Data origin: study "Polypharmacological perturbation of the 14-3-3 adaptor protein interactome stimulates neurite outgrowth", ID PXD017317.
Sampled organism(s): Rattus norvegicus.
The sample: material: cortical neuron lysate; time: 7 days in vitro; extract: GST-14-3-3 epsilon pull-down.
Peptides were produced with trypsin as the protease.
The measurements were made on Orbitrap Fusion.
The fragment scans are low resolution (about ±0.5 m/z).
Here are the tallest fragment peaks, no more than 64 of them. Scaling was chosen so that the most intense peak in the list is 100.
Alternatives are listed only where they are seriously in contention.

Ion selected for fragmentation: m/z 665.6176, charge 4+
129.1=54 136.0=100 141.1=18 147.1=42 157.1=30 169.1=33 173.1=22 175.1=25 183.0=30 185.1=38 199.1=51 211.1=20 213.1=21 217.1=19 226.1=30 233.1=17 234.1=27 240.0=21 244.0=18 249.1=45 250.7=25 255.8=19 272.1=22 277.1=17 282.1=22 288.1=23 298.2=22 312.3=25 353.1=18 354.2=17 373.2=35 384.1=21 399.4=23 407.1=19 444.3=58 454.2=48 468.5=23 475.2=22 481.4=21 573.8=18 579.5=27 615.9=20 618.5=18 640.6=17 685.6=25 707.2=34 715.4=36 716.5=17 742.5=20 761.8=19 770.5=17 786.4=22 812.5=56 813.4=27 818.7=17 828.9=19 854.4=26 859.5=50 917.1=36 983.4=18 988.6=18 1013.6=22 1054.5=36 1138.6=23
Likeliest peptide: TPLSMQKPALAPKPASQTPPSSPLSK (good, 90%)
PTMs: none | Elemental formula: C118H199N31O36S | Calculated monoisotopic mass: 2658.4415 Da | Mass error: -0.1 ppm | Matched intensity: 28%
Fragment ions:
- 147.1: y1
- 234.1: y2
- 444.3: y4
- 715.4: y7
- 812.5: y8
- 199.1: b2
- 312.3: b3
- 399.4: b4
- 786.4: b7
- 1138.6: b11
- 618.5: b12 2+
- 129.1: y1-H2O
- 217.1: y2-NH3
- 716.5: y7 iso1
- 813.4: y8 iso1